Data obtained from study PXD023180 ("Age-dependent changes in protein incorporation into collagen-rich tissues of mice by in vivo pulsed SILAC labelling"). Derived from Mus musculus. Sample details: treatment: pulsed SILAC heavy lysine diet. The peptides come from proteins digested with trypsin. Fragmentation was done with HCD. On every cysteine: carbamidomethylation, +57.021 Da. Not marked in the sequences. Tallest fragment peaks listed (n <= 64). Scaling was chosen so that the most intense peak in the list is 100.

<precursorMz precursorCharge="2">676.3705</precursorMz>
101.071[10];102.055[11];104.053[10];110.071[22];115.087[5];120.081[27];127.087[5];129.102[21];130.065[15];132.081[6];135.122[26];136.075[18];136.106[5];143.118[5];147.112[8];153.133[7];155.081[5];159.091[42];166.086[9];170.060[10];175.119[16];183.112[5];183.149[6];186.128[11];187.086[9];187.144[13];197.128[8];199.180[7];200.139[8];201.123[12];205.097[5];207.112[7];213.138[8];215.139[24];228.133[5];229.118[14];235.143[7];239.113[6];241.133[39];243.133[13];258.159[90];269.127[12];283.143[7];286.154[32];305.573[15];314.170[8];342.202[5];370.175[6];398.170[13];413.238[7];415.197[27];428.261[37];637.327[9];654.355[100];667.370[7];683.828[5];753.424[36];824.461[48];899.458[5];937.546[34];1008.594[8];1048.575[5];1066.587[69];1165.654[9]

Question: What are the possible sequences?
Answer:
- WVELAVPEGPVR - very strong

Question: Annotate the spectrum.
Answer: 102.055 [imm. E], 127.087 [GP-CO internal], 155.081 [GP internal], 159.091 [imm. W], 175.119 [y(1)+], 197.128 [VP internal], 201.123 [VE-CO internal], 215.139 [EL-CO internal], 229.118 [VE internal], 243.133 [EL internal], 258.159 [a(2)+], 286.154 [b(2)+], 314.170 [ELA internal], 342.202 [VEL internal], 413.238 [VELA internal], 415.197 [b(3)+], 428.261 [y(4)+], 637.327 [y(6)-NH3+], 654.355 [y(6)+], 667.370 [precursor-H2O++], 753.424 [y(7)+], 824.461 [y(8)+], 937.546 [y(9)+], 1048.575 [y(10)-H2O+], 1066.587 [y(10)+], 1165.654 [y(11)+]